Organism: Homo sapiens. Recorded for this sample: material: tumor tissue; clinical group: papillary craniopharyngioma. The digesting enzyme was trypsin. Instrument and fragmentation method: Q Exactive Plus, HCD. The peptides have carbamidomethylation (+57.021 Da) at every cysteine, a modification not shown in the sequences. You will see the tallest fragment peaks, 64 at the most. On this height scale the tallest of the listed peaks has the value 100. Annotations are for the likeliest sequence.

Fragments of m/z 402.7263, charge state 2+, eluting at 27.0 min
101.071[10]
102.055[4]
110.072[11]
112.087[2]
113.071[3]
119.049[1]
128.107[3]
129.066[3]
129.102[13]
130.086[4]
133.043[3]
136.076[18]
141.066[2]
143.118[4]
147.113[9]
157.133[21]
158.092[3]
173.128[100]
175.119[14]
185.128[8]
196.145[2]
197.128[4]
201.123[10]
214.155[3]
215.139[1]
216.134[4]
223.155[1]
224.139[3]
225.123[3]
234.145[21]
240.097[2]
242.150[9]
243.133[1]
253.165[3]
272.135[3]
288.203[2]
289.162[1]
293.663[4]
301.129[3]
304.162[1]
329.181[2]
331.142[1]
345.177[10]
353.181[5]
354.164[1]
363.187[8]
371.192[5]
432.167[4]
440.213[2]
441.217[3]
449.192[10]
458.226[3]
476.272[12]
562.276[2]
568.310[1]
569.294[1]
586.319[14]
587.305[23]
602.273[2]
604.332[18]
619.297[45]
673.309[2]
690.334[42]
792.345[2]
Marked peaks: 101.071 = imm(Q), 102.055 = imm(E), 129.102 = y1-H2O, 130.086 = y1-NH3, 147.113 = y1, 173.128 = a2, 201.123 = b2, 215.139 = int LE-CO, 216.134 = y2-H2O, 225.123 = int LE-H2O, 234.145 = y2, 243.133 = int LE, 293.663 = y5-H2O^2, 329.181 = b3, 345.177 = y3-H2O, 353.181 = int QLE-H2O, 363.187 = y3, 371.192 = int QLE, 458.226 = int QLES, 476.272 = y4, 586.319 = y5-H2O, 587.305 = y5-NH3, 604.332 = y5
Proposed sequence: SLQLESK [highly likely, 90%]; or SIQLESK [less likely, 5%]
Calculated monoisotopic mass: 803.4389 Da; Mass error: -1.0 ppm; Matched intensity: 53%; Bond coverage: 5 of 6
Probably co-isolated: IAGLCNR [z=2] - 175.119 = y1, 185.128 = b2, 242.150 = b3, 289.162 = y2, 449.192 = y3, 562.276 = y4, 619.297 = y5, 690.334 = y6